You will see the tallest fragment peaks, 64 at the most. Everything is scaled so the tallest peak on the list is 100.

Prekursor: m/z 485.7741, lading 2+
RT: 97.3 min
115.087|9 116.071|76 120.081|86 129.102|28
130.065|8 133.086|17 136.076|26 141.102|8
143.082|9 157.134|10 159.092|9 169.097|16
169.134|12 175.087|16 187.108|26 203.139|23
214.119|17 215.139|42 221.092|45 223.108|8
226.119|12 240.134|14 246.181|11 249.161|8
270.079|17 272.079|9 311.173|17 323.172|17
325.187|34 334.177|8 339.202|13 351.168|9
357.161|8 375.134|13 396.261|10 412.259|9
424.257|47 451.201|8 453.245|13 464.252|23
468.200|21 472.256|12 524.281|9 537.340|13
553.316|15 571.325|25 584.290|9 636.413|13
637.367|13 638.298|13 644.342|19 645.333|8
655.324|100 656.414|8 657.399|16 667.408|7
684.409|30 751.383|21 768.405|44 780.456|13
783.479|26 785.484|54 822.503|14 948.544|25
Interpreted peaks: {"y2": 203.139, "b2": 169.097, "b3": 240.134, "b4": 311.173, "b6": 453.245, "b7": 584.290, "b8": 655.324, "b9": 768.405, "a2": 141.102}
Leading candidate: PAAAAAMALAL (prob. 99%)
Modifications: none
Theoretical neutral mass: 969.5317 Da
Mass error: +2.0 ppm
Matched intensity: 19%
Backbone bonds with an ion: 7 of 10
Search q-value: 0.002
From protein: Paraspeckle component 1 (PSPC1, Q8WXF1)
Organism: Homo sapiens

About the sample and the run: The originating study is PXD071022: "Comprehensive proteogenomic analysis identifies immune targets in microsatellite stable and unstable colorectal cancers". Source species: Homo sapiens. The sample: material: primary tumor tissue (colon); clinical group: colorectal adenocarcinoma; extract: HLA class I peptides (W6/32 immunoprecipitation). Protease treatment was omitted before the peptides were measured. Note that the instrument was Orbitrap Ascend.